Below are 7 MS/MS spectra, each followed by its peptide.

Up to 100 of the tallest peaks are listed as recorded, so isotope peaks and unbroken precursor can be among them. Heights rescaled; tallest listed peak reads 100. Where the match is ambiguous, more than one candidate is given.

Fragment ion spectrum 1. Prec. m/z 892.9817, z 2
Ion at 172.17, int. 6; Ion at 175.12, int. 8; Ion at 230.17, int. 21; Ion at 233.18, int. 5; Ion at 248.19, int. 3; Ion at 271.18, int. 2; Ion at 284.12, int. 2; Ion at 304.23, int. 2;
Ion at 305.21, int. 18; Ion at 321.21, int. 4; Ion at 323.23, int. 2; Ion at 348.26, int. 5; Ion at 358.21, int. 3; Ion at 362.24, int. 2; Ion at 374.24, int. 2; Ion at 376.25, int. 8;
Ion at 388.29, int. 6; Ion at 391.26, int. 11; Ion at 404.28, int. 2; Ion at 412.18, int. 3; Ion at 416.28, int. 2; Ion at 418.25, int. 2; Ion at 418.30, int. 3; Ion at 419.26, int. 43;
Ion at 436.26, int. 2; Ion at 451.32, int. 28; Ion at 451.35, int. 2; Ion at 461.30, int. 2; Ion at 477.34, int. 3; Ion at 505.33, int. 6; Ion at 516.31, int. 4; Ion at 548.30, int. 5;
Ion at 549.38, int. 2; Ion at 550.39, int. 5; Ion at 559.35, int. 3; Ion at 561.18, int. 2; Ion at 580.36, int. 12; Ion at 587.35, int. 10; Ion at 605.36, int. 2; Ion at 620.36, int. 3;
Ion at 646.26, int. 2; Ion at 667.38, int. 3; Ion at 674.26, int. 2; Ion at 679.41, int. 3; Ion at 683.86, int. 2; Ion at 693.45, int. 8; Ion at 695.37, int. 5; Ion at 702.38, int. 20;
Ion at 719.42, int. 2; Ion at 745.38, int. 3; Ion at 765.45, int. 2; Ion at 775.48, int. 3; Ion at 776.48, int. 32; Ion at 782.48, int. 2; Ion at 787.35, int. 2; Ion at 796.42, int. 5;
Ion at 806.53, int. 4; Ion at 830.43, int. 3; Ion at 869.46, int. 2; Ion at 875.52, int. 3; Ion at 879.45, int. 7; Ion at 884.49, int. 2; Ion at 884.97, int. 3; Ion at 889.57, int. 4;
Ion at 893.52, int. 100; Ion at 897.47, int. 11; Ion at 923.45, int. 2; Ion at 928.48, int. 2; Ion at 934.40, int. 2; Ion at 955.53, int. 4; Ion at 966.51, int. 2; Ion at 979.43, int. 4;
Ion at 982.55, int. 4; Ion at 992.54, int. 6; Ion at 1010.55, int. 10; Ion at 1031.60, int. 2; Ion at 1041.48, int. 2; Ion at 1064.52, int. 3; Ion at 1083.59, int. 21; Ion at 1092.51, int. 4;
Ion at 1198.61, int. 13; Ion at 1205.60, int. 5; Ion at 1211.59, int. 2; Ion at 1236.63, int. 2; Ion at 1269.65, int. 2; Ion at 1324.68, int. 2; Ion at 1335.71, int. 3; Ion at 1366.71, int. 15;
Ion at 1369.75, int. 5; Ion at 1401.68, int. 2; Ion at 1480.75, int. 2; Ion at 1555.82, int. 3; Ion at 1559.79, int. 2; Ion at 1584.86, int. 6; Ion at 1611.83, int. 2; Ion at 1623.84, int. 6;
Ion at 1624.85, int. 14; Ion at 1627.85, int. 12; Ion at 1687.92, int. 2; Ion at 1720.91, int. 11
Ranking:
- [+304.2071]-NPADGAC[+45.9877]LLEK[+304.2071] [90%]
Ions assigned:
internal-PAD	284.12
intact tag	305.21
a1	391.26
internal-PADGA	412.18
b1	419.26
y1	451.32
b2	516.31
a3	559.35
internal-PADGAC[+45.9877]	561.18
y2	580.36
b3	587.35
y10++	683.86
y3	693.45
b4	702.38
y4	806.53
b6	830.43
y5	955.53
b7	979.43
a8	1064.52
y7	1083.59
b8	1092.51
y8	1198.61
b9	1205.60
y9	1269.65
y10	1366.71

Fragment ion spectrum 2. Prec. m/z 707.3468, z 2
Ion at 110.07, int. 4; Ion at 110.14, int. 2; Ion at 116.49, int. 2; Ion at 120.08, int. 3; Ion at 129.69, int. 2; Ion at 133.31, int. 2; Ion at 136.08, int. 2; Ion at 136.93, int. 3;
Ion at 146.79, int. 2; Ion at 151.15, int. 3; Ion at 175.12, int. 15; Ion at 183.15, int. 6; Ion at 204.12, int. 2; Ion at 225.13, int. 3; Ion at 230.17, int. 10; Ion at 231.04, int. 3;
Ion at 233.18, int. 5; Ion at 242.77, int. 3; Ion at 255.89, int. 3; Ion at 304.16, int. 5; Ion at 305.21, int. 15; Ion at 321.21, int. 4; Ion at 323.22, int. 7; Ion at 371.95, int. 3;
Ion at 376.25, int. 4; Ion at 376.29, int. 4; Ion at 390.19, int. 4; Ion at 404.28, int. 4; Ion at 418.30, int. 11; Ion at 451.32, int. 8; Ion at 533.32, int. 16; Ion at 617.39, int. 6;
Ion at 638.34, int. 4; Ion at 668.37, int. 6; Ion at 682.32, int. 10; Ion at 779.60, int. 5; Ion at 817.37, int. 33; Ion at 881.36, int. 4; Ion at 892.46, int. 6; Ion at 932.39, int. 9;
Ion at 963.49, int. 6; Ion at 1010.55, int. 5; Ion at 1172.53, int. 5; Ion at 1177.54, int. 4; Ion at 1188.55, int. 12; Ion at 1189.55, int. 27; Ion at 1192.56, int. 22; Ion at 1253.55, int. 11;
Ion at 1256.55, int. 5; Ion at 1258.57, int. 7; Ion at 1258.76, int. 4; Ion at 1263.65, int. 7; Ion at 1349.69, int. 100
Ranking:
- [+304.2071]-LDC[+45.9877]PLAM[+15.9949]ER [90%]
Ions assigned:
y1	175.12
y2	304.16
intact tag	305.21
b1	418.30
b2	533.32
y6-CH4SO	668.37
b3	682.32
y7-CH4SO	817.37
y7	881.36
b5	892.46
y8-CH4SO	932.39
b6	963.49

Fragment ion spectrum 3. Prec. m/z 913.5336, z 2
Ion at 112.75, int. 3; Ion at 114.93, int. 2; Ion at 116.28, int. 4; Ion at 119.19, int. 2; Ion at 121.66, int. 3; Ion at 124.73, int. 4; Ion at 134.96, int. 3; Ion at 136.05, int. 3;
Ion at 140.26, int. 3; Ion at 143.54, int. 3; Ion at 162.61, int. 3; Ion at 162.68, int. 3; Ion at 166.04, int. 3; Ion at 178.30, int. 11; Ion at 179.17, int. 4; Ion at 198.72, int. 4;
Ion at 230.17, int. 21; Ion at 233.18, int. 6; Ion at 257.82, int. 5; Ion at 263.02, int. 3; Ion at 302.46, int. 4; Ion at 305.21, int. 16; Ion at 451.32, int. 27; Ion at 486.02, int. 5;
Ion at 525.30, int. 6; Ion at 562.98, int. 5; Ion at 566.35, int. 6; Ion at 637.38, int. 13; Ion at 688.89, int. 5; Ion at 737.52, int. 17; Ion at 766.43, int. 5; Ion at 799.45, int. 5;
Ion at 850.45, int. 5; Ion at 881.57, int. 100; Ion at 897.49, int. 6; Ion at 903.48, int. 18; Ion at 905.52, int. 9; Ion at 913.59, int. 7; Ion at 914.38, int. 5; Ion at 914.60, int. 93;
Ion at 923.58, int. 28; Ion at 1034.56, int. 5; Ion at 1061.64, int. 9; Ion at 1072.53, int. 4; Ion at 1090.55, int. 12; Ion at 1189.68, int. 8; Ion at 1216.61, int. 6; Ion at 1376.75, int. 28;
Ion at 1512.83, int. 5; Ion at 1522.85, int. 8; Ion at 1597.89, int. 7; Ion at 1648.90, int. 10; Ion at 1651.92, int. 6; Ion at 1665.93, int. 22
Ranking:
- [TMTpro]-K[TMTpro]ADHEADK[TMTpro] [99%]
Chemical formula: C61[13C]21H135N15[15N]6O24
Error: +0.6 ppm
Ions assigned:
intact tag	305.21
y1	451.32
y2	566.35
y3	637.38
b1	737.52
y4	766.43
y5	903.48
b3	923.58
y7-NH3	1072.53
b5	1189.68

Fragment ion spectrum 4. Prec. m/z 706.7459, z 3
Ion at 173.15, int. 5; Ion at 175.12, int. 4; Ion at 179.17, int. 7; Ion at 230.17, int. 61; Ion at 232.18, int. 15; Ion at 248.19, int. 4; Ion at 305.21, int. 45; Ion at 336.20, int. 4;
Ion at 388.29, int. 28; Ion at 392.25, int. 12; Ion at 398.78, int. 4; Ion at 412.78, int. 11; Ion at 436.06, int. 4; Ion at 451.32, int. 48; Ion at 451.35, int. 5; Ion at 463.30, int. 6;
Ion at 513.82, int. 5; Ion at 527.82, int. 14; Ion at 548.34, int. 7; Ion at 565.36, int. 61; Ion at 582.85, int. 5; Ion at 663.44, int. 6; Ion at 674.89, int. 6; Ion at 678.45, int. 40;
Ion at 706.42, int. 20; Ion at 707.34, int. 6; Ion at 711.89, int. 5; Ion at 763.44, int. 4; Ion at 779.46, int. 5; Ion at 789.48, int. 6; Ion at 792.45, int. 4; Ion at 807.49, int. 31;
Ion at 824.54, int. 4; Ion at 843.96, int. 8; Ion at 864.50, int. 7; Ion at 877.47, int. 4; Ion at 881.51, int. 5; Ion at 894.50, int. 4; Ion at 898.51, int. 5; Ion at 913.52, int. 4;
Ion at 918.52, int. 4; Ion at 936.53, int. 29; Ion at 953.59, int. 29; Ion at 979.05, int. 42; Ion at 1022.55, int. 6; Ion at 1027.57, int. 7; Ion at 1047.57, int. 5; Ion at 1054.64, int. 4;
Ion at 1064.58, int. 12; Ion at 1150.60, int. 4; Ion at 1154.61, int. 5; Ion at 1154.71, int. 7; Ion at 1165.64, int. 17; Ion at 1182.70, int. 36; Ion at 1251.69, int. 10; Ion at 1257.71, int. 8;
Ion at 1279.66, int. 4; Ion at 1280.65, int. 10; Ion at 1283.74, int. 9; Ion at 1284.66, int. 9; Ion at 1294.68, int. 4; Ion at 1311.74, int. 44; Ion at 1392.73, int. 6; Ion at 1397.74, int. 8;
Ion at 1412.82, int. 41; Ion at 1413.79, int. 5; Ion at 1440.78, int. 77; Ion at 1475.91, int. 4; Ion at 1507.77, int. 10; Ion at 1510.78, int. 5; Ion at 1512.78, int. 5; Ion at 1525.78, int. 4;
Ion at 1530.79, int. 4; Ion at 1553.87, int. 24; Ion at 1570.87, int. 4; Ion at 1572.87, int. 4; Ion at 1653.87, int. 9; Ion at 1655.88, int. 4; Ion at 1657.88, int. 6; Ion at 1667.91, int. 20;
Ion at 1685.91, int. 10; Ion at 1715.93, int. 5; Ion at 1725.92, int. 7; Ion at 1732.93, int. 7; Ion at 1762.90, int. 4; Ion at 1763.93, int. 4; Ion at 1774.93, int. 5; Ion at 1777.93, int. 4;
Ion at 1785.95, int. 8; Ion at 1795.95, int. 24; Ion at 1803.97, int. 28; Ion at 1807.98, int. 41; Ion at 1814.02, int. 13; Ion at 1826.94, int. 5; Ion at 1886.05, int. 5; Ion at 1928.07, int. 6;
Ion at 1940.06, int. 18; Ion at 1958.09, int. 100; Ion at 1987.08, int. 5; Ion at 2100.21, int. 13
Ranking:
- [TMTpro]-SK[TMTpro]ETQEELNK[TMTpro] [99%]
Chemical formula: C73[13C]21H159N17[15N]6O30
Error: +0.4 ppm
Ions assigned:
intact tag	305.21
b1	392.25
b2++	412.78
y1	451.32
b4++	527.82
y2-NH3	548.34
y2	565.36
b5-H2O++	582.85
y3	678.45
b7-H2O++	711.89
y4-H2O	789.48
y4	807.49
b2	824.54
y5-H2O	918.52
y5	936.53
b3	953.59
y6-NH3	1047.57
b4	1054.64
y6	1064.58
a5	1154.71
y7	1165.64
b5	1182.70
a6	1283.74
y8	1294.68
b6	1311.74
b7	1440.78
b8	1553.87
b9	1667.91

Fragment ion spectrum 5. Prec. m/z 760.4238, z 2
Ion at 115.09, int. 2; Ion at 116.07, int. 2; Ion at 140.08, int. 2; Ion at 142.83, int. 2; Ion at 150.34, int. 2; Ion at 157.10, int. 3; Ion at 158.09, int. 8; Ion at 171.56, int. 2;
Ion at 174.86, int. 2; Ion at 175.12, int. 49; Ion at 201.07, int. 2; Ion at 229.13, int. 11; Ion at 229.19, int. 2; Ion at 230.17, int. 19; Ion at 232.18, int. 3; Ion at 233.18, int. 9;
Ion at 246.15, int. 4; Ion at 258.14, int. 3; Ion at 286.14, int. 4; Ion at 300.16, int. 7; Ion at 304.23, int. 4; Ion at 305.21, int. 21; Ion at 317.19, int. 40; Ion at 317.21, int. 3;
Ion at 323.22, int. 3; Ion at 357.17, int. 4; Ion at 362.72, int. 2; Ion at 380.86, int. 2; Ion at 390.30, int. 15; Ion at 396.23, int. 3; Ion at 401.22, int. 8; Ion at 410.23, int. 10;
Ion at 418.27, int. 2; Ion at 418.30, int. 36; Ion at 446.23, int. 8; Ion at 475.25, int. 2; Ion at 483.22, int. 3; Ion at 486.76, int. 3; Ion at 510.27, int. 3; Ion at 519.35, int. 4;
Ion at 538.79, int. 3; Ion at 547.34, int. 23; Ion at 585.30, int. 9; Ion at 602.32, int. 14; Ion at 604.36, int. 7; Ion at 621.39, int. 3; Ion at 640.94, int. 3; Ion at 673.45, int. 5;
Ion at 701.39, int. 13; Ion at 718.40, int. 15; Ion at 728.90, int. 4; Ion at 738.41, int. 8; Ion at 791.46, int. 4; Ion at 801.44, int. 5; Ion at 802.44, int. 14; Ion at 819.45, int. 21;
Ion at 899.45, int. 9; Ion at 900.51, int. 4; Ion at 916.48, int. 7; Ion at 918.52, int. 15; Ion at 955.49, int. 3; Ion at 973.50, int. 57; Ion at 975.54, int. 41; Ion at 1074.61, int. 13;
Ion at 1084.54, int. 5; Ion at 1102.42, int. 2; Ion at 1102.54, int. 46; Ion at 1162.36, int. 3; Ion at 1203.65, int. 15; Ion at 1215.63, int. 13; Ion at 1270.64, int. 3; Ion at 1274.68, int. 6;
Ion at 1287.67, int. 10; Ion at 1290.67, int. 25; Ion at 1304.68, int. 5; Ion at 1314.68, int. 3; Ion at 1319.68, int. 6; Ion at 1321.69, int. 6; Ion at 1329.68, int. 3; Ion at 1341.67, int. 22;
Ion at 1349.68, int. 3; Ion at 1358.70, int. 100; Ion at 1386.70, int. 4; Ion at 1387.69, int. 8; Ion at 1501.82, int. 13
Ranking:
- [TMTpro]-LEGNTVGVEAAR [99%]
Chemical formula: C58[13C]7H111N17[15N]2O22
Error: +0.3 ppm
Ions assigned:
internal-VG	157.10
y1-NH3	158.09
y1	175.12
y2-NH3	229.13
y2	246.15
internal-TVG	258.14
internal-GVE	286.14
y3-NH3	300.16
intact tag	305.21
y3	317.19
internal-GVEA	357.17
a1	390.30
b1	418.30
y4	446.23
a2	519.35
b2	547.34
y6-NH3	585.30
y6	602.32
b3	604.36
y7	701.39
b4	718.40
a5	791.46
b5-H2O	801.44
y8	802.44
b5	819.45
y9-NH3	899.45
b6-H2O	900.51
y9	916.48
b6	918.52
y10-H2O	955.49
y10	973.50
b7	975.54
b8	1074.61
y11-H2O	1084.54
y11	1102.54
b9	1203.65
b10	1274.68

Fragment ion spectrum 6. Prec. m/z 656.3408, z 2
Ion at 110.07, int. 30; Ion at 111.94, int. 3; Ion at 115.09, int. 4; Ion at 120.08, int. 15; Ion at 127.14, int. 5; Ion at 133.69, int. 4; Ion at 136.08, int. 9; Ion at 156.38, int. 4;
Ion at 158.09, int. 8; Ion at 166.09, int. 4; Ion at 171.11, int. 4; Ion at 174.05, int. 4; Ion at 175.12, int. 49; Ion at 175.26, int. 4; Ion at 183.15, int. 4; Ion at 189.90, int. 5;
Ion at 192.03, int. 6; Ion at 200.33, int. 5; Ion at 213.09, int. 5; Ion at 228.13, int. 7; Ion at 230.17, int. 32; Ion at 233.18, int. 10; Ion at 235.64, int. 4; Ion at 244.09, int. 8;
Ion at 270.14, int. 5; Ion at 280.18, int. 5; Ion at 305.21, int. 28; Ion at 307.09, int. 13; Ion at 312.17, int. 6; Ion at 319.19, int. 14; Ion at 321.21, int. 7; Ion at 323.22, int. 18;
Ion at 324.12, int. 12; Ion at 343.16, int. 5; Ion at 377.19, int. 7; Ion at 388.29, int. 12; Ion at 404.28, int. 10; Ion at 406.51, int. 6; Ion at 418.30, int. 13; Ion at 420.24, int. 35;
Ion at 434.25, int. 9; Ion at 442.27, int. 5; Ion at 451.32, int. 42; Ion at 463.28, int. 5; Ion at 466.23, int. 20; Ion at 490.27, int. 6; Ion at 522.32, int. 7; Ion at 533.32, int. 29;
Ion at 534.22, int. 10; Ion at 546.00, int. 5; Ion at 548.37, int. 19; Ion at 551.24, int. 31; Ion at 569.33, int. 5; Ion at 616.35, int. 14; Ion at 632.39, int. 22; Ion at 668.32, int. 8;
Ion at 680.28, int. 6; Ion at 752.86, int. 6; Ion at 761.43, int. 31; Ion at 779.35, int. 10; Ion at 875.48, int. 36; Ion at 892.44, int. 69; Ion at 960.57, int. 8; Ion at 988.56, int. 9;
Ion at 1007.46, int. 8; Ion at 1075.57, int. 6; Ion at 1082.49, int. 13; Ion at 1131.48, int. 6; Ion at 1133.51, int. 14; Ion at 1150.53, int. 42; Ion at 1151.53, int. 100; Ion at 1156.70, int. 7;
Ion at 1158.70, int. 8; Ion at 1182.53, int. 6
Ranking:
- [+304.2071]-DIVENIC[+45.9877]R [90%]
Ions assigned:
reporter	127.14
y1-NH3	158.09
y1	175.12
intact tag	305.21
y2-NH3	307.09
y2	324.12
internal-VEN	343.16
b1	420.24
b2	533.32
y4-NH3	534.22
y4	551.24
b3	632.39
y5	680.28
b4	761.43
y6	779.35
b5	875.48
y7	892.44
a6	960.57
b6	988.56

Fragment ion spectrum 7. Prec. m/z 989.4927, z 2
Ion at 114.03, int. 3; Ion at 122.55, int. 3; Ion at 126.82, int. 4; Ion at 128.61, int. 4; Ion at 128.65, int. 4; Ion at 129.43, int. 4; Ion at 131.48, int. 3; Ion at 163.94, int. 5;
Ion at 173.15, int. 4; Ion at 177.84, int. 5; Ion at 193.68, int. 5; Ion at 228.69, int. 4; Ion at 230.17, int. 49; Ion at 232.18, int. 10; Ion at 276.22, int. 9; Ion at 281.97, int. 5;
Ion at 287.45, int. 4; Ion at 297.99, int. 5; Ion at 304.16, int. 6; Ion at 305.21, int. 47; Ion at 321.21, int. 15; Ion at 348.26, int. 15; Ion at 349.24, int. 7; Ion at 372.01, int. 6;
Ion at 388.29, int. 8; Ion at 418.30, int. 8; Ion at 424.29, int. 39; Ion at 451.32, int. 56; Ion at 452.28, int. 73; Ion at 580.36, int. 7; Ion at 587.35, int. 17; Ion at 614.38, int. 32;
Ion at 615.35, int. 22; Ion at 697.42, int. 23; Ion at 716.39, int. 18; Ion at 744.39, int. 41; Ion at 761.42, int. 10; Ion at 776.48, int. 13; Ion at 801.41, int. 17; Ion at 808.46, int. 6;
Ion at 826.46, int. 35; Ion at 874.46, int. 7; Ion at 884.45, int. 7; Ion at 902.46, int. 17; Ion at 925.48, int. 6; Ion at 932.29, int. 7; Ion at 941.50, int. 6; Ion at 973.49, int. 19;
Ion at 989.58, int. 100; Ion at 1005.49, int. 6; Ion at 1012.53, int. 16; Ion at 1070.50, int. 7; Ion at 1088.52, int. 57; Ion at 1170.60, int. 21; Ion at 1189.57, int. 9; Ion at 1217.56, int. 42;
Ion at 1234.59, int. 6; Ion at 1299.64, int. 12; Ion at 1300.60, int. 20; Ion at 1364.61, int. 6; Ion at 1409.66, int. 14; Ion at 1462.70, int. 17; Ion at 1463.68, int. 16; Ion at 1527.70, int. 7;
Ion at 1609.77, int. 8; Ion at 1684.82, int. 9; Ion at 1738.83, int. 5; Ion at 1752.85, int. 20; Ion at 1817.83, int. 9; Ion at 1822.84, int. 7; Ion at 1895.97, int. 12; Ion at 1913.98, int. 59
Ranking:
- [TMTpro]-FYEGTADEM[Oxidation]YK[TMTpro] [99%]
Chemical formula: C77[13C]14H134N14[15N]4O28S
Error: +1.1 ppm
Ions assigned:
intact tag	305.21
a1	424.29
y1	451.32
b1	452.28
a2	587.35
y2	614.38
b2	615.35
y3-CH4SO	697.42
a3	716.39
b3	744.39
y3	761.42
b4	801.41
y4-CH4SO	826.46
a5	874.46
b5-H2O	884.45
b5	902.46
b6	973.49
y5	1005.49
y6-CH4SO	1012.53
b7-H2O	1070.50
b7	1088.52
y8-CH4SO	1170.60
a8	1189.57
b8	1217.56
y8	1234.59
y9-CH4SO	1299.64
b9-CH4SO	1300.60
b9	1364.61
y10-CH4SO	1462.70

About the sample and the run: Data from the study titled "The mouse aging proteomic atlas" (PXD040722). Source organism: Mus musculus. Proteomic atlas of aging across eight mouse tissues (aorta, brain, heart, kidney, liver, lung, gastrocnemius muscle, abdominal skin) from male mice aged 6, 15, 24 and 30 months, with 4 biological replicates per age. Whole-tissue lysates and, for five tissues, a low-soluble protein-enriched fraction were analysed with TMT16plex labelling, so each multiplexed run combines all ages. Digestion protease: trypsin. Instrument = Orbitrap Fusion Lumos.